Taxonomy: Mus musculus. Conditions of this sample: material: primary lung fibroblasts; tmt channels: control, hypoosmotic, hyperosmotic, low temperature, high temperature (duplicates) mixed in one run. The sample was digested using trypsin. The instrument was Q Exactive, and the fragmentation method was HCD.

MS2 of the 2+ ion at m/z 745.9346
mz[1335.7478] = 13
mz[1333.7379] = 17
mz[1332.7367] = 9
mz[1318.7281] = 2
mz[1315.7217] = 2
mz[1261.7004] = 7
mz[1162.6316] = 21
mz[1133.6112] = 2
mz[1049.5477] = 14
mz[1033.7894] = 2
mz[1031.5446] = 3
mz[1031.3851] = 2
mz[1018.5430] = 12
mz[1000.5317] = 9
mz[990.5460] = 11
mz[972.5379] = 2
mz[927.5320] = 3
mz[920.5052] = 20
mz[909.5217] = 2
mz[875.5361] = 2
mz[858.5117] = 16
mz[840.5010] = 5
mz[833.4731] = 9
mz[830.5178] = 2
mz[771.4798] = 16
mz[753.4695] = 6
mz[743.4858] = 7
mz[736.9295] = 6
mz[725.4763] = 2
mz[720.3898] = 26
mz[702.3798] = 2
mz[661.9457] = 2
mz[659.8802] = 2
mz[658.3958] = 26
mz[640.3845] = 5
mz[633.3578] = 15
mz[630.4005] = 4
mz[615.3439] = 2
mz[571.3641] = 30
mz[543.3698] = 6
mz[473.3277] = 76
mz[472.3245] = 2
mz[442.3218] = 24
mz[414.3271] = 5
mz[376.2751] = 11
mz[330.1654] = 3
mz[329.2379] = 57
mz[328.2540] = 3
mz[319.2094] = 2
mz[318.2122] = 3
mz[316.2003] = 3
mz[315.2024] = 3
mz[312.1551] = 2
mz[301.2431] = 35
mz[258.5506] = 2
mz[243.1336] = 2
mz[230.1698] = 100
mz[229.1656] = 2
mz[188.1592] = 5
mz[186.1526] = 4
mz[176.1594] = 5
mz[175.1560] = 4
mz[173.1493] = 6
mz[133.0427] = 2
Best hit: [TMT6plex]-VLESLSC[Carbamidomethyl]PK[TMT6plex]
ID confidence: secure, 99%
Modified residues: a TMT 6/10/11-plex tag on the N-terminus, carbamidomethylation on C7 and a TMT 6/10/11-plex tag on K9 | Share of listed intensity explained: 84% | Bond coverage: 8 of 8 | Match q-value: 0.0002 | Measured neutral mass: 1489.855 Da
Ions assigned: immonium C(cam) 133.0427, cleaved tag 230.1698, int LE 243.1336, a1+ 301.2431, int LES-H2O 312.1551, b1+ 329.2379, int LES 330.1654, y1+ 376.2751, a2+ 414.3271, b2+ 442.3218, y2+ 473.3277, a3+ 543.3698, b3+ 571.3641, y3-H2O+ 615.3439, a4+ 630.4005, y3+ 633.3578, b4-H2O+ 640.3845, b4+ 658.3958, y4-H2O+ 702.3798, y4+ 720.3898, precursor-H2O++ 736.9295, a5+ 743.4858, b5-H2O+ 753.4695, b5+ 771.4798, a6+ 830.5178, y5+ 833.4731, b6-H2O+ 840.5010, b6+ 858.5117, y6+ 920.5052, a7+ 990.5460, b7-H2O+ 1000.5317, b7+ 1018.5430, y7-H2O+ 1031.5446, y7+ 1049.5477, y8+ 1162.6316